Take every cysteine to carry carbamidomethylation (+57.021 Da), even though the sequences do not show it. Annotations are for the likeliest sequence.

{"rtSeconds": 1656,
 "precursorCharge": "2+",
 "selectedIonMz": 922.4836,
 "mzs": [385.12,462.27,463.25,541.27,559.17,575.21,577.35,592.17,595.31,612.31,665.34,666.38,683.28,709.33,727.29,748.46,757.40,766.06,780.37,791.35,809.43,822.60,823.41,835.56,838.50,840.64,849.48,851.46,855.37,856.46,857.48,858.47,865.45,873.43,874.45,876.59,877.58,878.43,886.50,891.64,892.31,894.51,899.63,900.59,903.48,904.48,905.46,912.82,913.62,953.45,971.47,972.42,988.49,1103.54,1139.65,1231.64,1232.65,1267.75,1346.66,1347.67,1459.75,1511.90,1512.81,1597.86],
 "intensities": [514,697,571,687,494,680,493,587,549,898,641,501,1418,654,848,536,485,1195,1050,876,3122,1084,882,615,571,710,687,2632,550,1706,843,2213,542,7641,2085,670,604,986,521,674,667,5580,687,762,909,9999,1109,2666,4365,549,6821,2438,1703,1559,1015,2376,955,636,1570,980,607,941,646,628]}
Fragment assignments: 385.12: b4; 577.35: y5; 595.31: b6-H2O; 766.06: y14^2+; 822.60: y15^2+; 838.50: b8-H2O; 849.48: b16^2+; 855.37: y8-H2O; 856.46: b8; 857.48: b8 13C; 873.43: y8; 874.45: y8 13C; 913.62: precursor-H2O^2+; 953.45: b9-H2O; 971.47: b9; 972.42: b9 13C; 988.49: y9; 1103.54: y10; 1139.65: b11; 1231.64: y11; 1232.65: y11 13C; 1267.75: b12; 1346.66: y12; 1347.67: y12 13C; 1459.75: y13; 1511.90: b14
Proposed peptide: VTLALDKDDPAKEDSVK
Confidence: confident, 99%
Monoisotopic mass: 1842.9575 Da
Precursor error: -2.6 ppm
Bonds covered: 12 of 16
Protein: Uncharacterized protein (CHLRE_05g243800v5, A8I5A0)
Position in protein: 91-107
Taxon: Chlamydomonas reinhardtii
Measured neutral mass: 1842.953 Da

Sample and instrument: Organism: Chlamydomonas reinhardtii. The protease here was trypsin. These are CID spectra. MS2 resolution: low (0.5 m/z tolerance).